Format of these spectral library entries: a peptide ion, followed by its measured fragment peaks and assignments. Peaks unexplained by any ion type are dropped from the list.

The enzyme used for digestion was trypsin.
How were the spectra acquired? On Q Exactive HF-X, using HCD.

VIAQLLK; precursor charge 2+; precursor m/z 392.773
101.073:1.4[immonium Q] 129.104:6.1[y1-H2O]
130.088:4.7[y1-NH3] 147.115:11.1[y1]
157.135:1.4[int(IA-CO)] 185.130:1.2[int(IA)]
185.167:96.5[a2] 199.183:1.0[int(LL-CO)]
200.105:21.2[int(AQ)] 213.162:16.5[b2]
227.177:1.6[int(LL)] 242.153:1.4[int(QL)]
242.190:1.4[y2-H2O] 260.200:14.6[y2]
313.191:38.3[int(IAQ)] 343.240:1.3[y6++]
355.236:1.5[int(QLL)] 373.285:14.0[y3]
426.277:10.1[int(IAQL)] 483.336:1.8[y4-H2O]
484.319:2.8[y4-NH3] 501.345:5.4[y4]
555.360:1.3[y5-NH3] 572.384:100.0[y5]
685.469:28.1[y6]
Estimated confidence: 99%